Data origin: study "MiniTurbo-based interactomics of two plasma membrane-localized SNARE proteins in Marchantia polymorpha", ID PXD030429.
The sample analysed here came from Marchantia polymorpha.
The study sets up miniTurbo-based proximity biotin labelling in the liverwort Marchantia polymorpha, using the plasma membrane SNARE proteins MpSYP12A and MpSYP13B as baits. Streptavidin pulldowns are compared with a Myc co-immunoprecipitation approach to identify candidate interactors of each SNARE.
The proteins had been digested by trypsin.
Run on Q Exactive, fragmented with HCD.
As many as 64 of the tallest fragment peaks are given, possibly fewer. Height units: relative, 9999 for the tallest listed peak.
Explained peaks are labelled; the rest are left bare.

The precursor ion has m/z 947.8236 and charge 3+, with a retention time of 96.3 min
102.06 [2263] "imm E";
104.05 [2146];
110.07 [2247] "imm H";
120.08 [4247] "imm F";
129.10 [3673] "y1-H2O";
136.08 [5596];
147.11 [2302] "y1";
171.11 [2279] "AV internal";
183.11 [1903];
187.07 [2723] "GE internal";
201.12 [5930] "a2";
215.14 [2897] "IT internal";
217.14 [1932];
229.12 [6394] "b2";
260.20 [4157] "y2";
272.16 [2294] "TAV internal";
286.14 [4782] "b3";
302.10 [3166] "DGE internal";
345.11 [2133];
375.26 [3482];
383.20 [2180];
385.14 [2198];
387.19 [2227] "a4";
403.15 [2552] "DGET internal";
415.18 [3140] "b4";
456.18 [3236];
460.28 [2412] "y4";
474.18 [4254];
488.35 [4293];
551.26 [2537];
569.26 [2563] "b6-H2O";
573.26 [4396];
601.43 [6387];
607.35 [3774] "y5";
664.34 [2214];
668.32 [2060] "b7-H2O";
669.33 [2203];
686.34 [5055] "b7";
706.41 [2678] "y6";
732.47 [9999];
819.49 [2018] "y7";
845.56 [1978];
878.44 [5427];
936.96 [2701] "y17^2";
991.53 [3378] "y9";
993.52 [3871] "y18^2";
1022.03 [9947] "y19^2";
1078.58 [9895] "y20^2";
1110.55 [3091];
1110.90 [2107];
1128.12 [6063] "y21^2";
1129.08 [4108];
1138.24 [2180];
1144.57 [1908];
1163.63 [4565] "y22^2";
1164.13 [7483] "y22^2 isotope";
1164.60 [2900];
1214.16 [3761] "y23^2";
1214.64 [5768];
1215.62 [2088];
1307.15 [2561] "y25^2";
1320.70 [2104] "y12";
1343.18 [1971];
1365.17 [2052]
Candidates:
- IDGETAVIGITDHAQSELGDIVFAEIK [99%]
Modifications: none
Chemical formula: C125H201N31O44
Calculated monoisotopic mass: 2840.4444 Da
Share of listed intensity explained: 58%
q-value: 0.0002
Source protein: Glycine cleavage system H protein (AXG93_1356s1060, A0A176WRY6)
Position in protein: 53-79
Organism: Marchantia polymorpha
Measured neutral mass: 2840.449 Da
Order not fixed by the main ion series: I1-D2, T11-Q15, S16-L18, G19-D20, A24-E25